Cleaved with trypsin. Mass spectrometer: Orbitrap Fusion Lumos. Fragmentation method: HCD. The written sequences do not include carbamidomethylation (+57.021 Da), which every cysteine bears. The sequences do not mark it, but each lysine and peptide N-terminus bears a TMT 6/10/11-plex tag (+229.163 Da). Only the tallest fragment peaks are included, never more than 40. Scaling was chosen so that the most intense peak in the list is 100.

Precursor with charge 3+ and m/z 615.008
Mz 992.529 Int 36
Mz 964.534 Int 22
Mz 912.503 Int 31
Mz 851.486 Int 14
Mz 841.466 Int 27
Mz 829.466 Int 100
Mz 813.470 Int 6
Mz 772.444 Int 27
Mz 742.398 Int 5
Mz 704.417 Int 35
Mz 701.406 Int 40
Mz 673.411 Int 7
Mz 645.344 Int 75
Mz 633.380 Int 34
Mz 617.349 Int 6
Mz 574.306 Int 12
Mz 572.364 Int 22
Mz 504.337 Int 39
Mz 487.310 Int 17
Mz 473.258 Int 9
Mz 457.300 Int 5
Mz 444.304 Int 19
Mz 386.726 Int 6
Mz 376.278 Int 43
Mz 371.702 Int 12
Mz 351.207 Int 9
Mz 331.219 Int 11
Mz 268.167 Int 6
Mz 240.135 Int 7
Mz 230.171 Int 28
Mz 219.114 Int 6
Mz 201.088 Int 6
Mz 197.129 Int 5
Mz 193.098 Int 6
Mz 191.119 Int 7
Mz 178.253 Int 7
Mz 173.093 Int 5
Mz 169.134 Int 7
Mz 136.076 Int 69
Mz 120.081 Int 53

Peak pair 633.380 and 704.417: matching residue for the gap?
The gap equals 71.037 and corresponds to alanine (A), which has a residue mass of 71.037.

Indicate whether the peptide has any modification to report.
No, none.

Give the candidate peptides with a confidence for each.
TIQEAGYFAEQK, high

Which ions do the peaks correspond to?
y1 = 376.278, y2 = 504.337, y3 = 633.380, y4 = 704.417, y5 = 851.486, b1 = 331.219, b2 = 444.304, b3 = 572.364, b4 = 701.406, b5 = 772.444, b6 = 829.466, b7 = 992.529, y2-17 = 487.310, a4 = 673.411, a7 = 964.534, int(EA-28) = 173.093, int(FA-28) = 191.119, int(EA) = 201.088, int(FA) = 219.114, imm. F = 120.081, imm. Y = 136.076, cleaved tag = 230.171

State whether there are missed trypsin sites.
It has none.

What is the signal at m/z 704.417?
The annotation at m/z 704.417 is y4, which stands for the last 4 residues (AEQK), charge 1+.

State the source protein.
non-specific serine/threonine protein kinase (Dhaf_3844, B8FS72), residues 359 to 370.